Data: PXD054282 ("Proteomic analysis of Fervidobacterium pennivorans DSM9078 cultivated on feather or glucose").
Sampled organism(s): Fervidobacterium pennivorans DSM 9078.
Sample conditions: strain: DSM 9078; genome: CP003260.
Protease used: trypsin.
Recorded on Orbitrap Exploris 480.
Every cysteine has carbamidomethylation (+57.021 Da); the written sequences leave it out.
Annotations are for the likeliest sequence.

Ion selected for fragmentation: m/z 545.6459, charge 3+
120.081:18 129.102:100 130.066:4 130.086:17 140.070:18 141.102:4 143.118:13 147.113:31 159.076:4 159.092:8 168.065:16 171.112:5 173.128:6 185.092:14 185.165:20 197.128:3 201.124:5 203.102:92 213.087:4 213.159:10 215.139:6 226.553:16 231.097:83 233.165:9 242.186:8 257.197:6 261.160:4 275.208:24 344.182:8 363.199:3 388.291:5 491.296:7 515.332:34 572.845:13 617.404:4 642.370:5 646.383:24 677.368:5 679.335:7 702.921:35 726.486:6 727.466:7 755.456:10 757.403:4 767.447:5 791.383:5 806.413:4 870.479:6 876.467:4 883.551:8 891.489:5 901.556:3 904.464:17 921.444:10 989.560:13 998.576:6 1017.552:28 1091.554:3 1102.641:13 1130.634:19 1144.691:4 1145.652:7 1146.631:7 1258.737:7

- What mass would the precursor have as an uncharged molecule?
  1633.916 Da, where the mass equals 3 times (m/z − 1.00728).

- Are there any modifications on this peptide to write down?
  Nope.

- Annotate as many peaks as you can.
  147.113 y1, 275.208 y2, 388.291 y3, 726.486 y7, 515.332 y9 2+, 1144.691 y10, 572.845 y10 2+, 646.383 y11 2+, 702.921 y12 2+, 767.447 y13 2+, 231.097 b2, 344.182 b3, 129.102 y1-H2O, 130.086 y1-NH3, 257.197 y2-H2O, 213.087 b2-H2O, 203.102 a2, 233.165 int(LF-CO), 242.186 int(IK), 261.160 int(LF), 120.081 immonium F

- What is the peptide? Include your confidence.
  TELFDFRPGAIIKK
Confidence in the match: 0.99

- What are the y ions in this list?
  y1, y2, y3, y7, y9, y10, y11, y12 and y13.